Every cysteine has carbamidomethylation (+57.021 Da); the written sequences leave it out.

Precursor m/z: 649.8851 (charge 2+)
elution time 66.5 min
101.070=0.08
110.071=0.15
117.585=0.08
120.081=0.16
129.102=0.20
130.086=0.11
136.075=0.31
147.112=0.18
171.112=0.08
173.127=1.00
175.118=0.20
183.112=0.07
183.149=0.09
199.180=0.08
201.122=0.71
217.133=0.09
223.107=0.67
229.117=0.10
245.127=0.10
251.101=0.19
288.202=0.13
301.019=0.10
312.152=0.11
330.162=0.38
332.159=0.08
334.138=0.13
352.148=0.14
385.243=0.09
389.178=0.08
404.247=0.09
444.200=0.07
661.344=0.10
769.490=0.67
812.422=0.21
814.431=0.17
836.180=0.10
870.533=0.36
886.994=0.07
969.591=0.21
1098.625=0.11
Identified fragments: y1 +R at 175.118; y2 +L at 288.202; y7 at 769.490; y7++ at 385.243; y8 +T at 870.533; y9 +V at 969.591; y10 +E at 1098.625; b2 +SL at 201.122; b3 +E at 330.162; b2-H2O at 183.112; b3-H2O at 312.152; a2 at 173.127; int VA at 171.112; int EV at 229.117
Top hit: SLEVTPTIVALR
Match probability: 0.99
PTMs: none; Theoretical neutral mass: 1297.7606 Da; Mass error: -3.8 ppm; Intensity explained: 52%; Bond coverage: 6 of 11; Taxon: Nitrospira moscoviensis; Measured neutral mass: 1297.756 Da; Residues the ladder does not order: S1-L2, P6-A10

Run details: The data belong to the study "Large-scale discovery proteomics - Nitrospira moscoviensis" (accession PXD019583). This one is from Nitrospira moscoviensis. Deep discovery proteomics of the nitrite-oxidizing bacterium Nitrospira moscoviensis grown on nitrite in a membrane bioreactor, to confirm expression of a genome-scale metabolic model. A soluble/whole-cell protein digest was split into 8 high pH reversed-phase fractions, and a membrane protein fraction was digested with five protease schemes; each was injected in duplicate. The sample: run type: fraction series; strain: M-1; genome: NZ_CP011801.1; material: cells; medium: NOB mineral salts medium with nitrite; setting: membrane bioreactor, steady state; extract: soluble protein fraction, high pH reversed-phase fractionated; fraction: high pH fraction 5. Proteins were proteolysed with trypsin. Acquired on Q Exactive.